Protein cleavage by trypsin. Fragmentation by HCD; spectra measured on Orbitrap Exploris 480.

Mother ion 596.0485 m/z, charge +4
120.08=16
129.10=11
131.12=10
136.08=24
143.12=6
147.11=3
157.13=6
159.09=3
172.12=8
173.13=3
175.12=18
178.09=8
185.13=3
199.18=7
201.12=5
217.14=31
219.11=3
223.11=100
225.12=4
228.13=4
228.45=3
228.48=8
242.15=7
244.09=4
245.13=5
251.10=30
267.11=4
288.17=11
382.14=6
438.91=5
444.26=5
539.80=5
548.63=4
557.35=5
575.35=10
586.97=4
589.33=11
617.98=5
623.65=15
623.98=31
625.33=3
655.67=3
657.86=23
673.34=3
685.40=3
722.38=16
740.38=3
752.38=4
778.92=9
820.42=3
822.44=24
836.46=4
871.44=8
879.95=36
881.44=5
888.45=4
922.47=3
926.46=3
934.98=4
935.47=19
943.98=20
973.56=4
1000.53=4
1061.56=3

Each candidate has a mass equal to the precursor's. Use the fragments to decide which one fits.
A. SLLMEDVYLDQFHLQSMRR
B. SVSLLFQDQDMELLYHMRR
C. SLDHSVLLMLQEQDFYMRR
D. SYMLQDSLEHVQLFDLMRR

D
Counting the matched b and y ions gives 2 for A, 1 for B, 3 for C and 17 for D.

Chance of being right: 99%
Ion assignments:
  175.12 y1
  575.35 y4
  288.17 y4(2+)
  539.80 y8(2+)
  589.33 y9(2+)
  657.86 y10(2+)
  438.91 y10(3+)
  722.38 y11(2+)
  778.92 y12(2+)
  822.44 y13(2+)
  548.63 y13(3+)
  879.95 y14(2+)
  586.97 y14(3+)
  943.98 y15(2+)
  1000.53 y16(2+)
  251.10 b2
  382.14 b3
  673.34 y5-NH3
  820.42 y6-NH3
  1061.56 y8-NH3
  871.44 y14-NH3(2+)
  934.98 y15-H2O(2+)
  935.47 y15-NH3(2+)
  223.11 a2
  173.13 internal-SL-CO
  201.12 internal-SL
  217.14 internal-ML-CO
  228.13 internal-VQ
  242.15 internal-LQ
  244.09 internal-QD
  245.13 internal-ML
  120.08 F immonium
  136.08 Y immonium